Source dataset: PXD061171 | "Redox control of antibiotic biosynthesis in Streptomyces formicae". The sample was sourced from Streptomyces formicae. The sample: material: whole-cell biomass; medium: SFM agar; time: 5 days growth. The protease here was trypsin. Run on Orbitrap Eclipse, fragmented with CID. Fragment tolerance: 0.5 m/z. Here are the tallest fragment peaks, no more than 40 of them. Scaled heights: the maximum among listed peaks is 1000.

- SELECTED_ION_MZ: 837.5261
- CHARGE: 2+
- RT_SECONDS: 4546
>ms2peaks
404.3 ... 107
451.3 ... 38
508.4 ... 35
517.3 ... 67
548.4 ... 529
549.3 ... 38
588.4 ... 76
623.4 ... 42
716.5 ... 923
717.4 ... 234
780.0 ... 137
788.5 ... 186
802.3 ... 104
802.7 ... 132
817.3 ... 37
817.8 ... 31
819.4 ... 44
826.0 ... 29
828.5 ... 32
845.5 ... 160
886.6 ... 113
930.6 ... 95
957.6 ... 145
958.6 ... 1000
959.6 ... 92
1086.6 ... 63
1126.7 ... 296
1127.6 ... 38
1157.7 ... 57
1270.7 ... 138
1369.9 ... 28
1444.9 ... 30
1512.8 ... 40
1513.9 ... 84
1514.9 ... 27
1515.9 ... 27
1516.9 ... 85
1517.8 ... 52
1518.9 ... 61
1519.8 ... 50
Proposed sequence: [+304.2071]-VLAEAGLPAPK[+304.2071]
Probability correct: 99%
Next best: none
PTMs: a TMTpro tag on the N-terminus and a TMTpro tag on K11; Precursor mass error: +0.2 ppm; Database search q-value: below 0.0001; Precursor neutral mass: 1673.038 Da; Order taken from the database: P8-A9
Fragment annotation: b1 at 404.3, y1 at 451.3, b2 at 517.3, y2 at 548.4, y2+i at 549.3, b3 at 588.4, y4 at 716.5, b4 at 717.4, b5 at 788.5, b6 at 845.5, y6 at 886.6, a7 at 930.6, y7 at 957.6, b7 at 958.6, b7+i at 959.6, y8 at 1086.6, b9 at 1126.7, b9+i at 1127.6, y9 at 1157.7, y10 at 1270.7